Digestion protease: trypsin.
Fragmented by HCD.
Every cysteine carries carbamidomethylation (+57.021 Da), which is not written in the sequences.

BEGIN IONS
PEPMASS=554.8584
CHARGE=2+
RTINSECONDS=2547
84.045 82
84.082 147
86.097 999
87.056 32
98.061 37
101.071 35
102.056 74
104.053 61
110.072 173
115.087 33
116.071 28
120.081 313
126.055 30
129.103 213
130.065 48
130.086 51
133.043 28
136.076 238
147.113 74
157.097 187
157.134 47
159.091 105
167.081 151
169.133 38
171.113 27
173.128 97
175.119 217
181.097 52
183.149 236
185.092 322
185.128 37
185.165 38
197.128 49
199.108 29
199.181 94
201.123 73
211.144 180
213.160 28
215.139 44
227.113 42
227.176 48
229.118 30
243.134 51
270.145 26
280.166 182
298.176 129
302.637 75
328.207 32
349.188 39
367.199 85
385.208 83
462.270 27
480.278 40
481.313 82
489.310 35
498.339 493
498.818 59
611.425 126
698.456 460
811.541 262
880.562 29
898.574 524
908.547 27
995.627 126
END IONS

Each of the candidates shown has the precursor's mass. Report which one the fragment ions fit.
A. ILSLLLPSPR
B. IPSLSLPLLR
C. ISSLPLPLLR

Result: B, IPSLSLPLLR. The counts of b and y ions that match are 3 for A, 9 for B and 5 for C.

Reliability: confident, 99%
Peak annotations:
m/z 175.12: y1
m/z 498.34: y4
m/z 611.43: y5
m/z 698.46: y6
m/z 811.54: y7
m/z 898.57: y8
m/z 995.63: y9
m/z 211.14: b2
m/z 298.18: b3
m/z 481.31: y4-NH3
m/z 880.56: y8-H2O
m/z 489.31: y9-H2O++
m/z 280.17: b3-H2O
m/z 480.28: b5-H2O
m/z 183.15: a2
m/z 157.10: internal PS-CO
m/z 167.08: internal PS-H2O
m/z 173.13: internal SL-CO
m/z 185.09: internal PS
m/z 199.18: internal LL-CO
m/z 201.12: internal SL
m/z 227.18: internal LL
m/z 385.21: internal PSLS
m/z 86.10: immonium L/I